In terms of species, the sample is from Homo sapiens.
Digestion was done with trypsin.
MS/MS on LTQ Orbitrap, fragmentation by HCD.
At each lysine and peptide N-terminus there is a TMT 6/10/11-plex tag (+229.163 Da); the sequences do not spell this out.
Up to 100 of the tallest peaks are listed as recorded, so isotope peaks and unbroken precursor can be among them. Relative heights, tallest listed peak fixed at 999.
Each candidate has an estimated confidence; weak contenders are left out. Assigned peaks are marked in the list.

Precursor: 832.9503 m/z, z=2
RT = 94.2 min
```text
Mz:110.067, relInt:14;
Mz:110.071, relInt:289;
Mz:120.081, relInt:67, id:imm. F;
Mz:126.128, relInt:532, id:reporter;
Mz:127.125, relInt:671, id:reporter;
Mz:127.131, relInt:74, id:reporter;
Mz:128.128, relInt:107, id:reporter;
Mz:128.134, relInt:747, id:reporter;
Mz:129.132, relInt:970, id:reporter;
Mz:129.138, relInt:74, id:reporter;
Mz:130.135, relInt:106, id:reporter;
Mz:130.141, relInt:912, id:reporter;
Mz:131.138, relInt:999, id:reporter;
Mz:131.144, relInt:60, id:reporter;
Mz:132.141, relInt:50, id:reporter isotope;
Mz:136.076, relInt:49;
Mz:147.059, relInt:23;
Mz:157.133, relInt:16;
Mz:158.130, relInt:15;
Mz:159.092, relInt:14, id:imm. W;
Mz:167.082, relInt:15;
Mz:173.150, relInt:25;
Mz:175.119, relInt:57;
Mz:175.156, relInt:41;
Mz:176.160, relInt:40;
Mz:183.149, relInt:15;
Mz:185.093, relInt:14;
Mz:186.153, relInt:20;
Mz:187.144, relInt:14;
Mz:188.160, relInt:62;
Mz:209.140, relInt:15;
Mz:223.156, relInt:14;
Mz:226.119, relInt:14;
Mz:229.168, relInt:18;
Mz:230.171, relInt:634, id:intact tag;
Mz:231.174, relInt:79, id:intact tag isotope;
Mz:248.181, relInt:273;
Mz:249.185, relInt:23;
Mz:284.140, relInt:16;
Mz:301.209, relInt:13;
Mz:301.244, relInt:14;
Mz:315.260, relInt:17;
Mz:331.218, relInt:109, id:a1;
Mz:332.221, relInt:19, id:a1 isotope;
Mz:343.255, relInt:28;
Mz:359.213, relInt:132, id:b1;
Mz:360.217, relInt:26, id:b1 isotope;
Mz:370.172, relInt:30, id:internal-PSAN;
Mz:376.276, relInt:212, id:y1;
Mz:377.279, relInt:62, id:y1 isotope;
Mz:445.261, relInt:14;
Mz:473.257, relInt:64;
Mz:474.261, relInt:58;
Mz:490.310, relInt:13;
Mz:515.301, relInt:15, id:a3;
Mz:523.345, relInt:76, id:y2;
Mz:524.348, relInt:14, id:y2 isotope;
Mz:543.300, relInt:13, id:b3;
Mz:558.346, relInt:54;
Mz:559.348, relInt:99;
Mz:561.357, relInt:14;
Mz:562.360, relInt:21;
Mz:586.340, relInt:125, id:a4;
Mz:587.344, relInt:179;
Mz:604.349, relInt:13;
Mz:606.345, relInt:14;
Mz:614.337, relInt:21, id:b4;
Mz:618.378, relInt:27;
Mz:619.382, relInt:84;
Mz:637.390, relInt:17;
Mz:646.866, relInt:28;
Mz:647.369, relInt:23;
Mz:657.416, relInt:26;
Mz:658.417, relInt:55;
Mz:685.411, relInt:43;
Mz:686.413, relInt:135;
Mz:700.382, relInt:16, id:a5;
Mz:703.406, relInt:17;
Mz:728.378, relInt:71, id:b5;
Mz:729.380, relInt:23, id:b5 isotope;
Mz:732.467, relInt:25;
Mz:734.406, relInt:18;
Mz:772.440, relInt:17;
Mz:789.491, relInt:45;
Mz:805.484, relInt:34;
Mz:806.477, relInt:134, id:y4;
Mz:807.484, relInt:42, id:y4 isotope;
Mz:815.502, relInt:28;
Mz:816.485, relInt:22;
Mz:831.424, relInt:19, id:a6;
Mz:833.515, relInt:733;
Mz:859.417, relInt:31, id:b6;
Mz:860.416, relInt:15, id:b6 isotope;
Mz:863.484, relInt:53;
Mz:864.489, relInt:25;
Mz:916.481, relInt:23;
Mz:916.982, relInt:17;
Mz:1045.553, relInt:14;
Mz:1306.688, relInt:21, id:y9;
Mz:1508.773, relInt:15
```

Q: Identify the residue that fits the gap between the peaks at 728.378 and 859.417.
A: The step is 131.039; methionine (M) has residue mass 131.040 and matches it.

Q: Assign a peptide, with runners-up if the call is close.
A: EPSANMPWFK
Confidence: very high, 99%

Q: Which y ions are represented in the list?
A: y1, y2, y4 and y9.